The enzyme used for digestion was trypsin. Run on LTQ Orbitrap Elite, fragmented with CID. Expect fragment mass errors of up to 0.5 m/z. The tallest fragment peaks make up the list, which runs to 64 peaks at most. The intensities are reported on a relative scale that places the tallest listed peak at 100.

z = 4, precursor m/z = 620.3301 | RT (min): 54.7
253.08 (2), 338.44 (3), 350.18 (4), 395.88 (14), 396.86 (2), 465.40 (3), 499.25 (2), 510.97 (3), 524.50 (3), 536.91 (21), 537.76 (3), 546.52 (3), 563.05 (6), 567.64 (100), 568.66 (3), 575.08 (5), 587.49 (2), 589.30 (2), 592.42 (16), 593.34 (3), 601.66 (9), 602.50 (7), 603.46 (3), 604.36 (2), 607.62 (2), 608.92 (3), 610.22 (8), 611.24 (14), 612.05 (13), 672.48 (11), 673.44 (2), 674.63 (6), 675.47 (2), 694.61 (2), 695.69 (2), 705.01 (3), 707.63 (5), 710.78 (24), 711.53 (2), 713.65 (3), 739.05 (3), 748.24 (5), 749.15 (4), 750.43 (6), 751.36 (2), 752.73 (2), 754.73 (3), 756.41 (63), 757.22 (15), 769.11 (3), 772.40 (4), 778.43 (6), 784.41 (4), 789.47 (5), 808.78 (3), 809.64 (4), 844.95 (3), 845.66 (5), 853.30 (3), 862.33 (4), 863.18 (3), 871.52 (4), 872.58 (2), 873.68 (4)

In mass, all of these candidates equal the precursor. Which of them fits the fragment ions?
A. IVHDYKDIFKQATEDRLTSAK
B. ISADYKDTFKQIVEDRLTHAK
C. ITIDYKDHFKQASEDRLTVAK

Candidate A, IVHDYKDIFKQATEDRLTSAK. Series b and y, matched ions: 25 for A, 7 for B and 8 for C.

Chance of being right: 0.99
Peak annotations: 756.41 b6+, 710.78 y18+++, 536.91 y14+++, 757.22 b6+ 13C, 395.88 y7++, 672.48 y17+++, 610.22 y11++ or b5-H2O+, 871.52 b7+, 350.18 b3+, 872.58 b7+ 13C